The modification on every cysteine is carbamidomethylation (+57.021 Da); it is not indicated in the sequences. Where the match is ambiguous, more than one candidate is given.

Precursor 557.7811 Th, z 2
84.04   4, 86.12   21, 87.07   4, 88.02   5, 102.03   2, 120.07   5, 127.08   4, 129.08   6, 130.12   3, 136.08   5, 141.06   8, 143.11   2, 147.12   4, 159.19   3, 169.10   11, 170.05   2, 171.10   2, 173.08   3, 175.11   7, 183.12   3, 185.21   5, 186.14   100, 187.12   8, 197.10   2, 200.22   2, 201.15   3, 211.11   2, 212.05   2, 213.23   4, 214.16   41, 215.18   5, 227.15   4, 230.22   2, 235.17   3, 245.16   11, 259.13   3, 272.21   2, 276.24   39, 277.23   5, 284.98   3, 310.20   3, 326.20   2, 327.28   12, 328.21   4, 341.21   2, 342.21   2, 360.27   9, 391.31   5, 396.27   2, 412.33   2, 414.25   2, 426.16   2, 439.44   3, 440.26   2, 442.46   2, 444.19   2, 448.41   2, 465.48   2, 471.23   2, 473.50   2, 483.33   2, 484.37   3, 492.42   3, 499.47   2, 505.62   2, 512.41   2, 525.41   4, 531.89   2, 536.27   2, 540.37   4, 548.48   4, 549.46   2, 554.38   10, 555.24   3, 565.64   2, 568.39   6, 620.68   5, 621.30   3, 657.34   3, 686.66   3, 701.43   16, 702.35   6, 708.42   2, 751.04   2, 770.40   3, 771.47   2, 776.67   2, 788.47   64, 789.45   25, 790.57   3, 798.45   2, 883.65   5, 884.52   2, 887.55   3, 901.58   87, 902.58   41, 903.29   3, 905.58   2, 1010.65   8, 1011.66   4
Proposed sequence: NVLSFYDTR [firm, 99%]
Modified residues: none; Precursor error: +1.9 ppm; Cleavages seen: 7 of 8; Protein: Uncharacterized protein (TGME49_252630, A0A125YXK6); Residues: 95-103; Organism: Toxoplasma gondii; Residues the ladder does not order: N1-V2
Peak labels: 175.11 is y1; 276.24 is y2; 391.31 is y3; 554.38 is y4; 701.43 is y5; 788.47 is y6; 901.58 is y7; 214.16 is b2; 327.28 is b3; 770.40 is y6-H2O; 197.10 is b2-NH3; 310.20 is b3-NH3; 396.27 is b4-H2O; 186.14 is a2; 86.12 is imm. L/I; 120.07 is imm. F; 136.08 is imm. Y; 555.24 is y4 isotope; 702.35 is y5 isotope; 789.45 is y6 isotope; 902.58 is y7 isotope

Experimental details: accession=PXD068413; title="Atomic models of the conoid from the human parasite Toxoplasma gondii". Sample from Toxoplasma gondii. Isolated conoid preparation run on 12% Bis-Tris SDS-PAGE, lanes cut into three sections and pooled, in-gel trypsin digestion; 2 h gradient on C18 CSH nanocolumn, Orbitrap Eclipse OT-IT-HCD. The protease used was trypsin. Acquisition instrument: Orbitrap Eclipse. Expect fragment mass errors of up to 0.5 m/z.